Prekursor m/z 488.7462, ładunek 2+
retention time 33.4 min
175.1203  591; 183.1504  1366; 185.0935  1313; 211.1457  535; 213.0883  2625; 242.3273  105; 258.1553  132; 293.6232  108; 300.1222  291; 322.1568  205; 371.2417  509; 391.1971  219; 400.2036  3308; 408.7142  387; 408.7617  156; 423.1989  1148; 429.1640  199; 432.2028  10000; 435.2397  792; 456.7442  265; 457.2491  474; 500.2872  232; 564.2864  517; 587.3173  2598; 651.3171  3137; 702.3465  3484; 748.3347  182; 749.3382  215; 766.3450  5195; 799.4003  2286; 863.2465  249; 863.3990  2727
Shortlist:
#1 LPDSELM[Oxidation]R 99%
Modifications: oxidation on M7; Elemental formula: C40H69N11O15S; Precursor error: +8.5 ppm; Share of listed intensity explained: 96%; Cleavages seen: 7 of 7; Source protein: Protrudin (ZFYVE27, Q5T4F4); Protein positions: 117-124; Residues whose order the peaks leave open: none
Peak annotations:
ion	m/z
y1+	175.1203
a2+	183.1504
int. PD-CO	185.0935
b2+	211.1457
int. PD	213.0883
int. PDS	300.1222
y2+	322.1568
y3-CH4SO+	371.2417
y7-CH4SO++	400.2036
y7-H2O++	423.1989
int. PDSE	429.1640
y7++	432.2028
y3+	435.2397
parent-CH4SO++	456.7442
y4-CH4SO+	500.2872
y4+	564.2864
y5-CH4SO+	587.3173
y5+	651.3171
y6-CH4SO+	702.3465
y6-H2O+	748.3347
y6+	766.3450
y7-CH4SO+	799.4003
y7+	863.3990

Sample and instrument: Species of origin: Homo sapiens. The digesting enzyme was trypsin. The spectra were recorded with HCD fragmentation.